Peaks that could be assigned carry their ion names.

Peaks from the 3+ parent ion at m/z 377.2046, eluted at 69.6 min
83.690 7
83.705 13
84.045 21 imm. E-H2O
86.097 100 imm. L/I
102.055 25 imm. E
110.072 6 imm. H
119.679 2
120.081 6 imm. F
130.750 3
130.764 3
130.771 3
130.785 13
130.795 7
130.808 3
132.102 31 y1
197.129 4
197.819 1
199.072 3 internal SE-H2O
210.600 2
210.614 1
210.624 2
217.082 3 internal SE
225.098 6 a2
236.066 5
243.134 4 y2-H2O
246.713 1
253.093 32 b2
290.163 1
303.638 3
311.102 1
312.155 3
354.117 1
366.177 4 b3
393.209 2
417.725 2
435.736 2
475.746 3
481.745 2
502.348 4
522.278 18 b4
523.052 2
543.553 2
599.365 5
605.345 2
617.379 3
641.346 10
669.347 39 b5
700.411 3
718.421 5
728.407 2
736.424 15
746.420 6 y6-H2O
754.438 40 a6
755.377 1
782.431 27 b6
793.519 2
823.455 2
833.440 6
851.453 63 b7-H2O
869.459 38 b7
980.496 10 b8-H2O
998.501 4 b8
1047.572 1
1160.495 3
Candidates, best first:
#1 DHIRFISEL	confident
Theoretical neutral mass: 1128.5928 Da
Explained intensity: 75%
Bond coverage: 7 of 8
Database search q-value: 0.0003
Organism: Homo sapiens
Neutral mass: 1128.592 Da

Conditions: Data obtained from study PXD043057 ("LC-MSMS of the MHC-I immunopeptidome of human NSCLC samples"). Sample from Homo sapiens. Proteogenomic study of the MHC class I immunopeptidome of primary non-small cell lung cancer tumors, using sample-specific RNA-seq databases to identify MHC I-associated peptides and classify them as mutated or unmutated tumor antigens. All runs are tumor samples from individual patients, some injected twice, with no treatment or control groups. Experimental condition: material: lung tumor tissue; clinical group: non-small cell lung carcinoma; extract: MHC class I immunoprecipitation (W6/32), eluted peptides. Enzyme field: none; sample not digested. Mass spectrometer used: orbitrap.